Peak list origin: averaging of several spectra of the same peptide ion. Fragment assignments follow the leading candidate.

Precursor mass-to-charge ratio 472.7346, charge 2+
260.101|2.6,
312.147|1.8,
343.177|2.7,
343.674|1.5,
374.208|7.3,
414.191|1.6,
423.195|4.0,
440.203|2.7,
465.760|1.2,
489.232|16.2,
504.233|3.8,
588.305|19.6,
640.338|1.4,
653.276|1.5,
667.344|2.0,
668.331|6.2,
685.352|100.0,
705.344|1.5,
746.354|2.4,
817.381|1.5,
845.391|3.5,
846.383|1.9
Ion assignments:
y3 +QAR 374.208
y4 +D 489.232
y5 +V 588.305
y6 +P 685.352
y6^2 343.177
y7 +C[+57.0215] 845.391
y7^2 423.195
b2 +VC[+57.0215] 260.101
y6-H2O 667.344
y6-NH3 668.331
y7-H2O^2 414.191
int PVD 312.147
int PVDQ 440.203
y6^2+i 343.674
y7+i 846.383
ID: VC[+57.0215]PVDQAR, very high, 99%
Modifications: carbamidomethylation on C2
Molecular formula: C38H65N13O13S
Theoretical neutral mass: 943.4546 Da
Intensity explained: 93%

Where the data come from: The analysed material came from Zea mays. Precursors were fragmented using CID.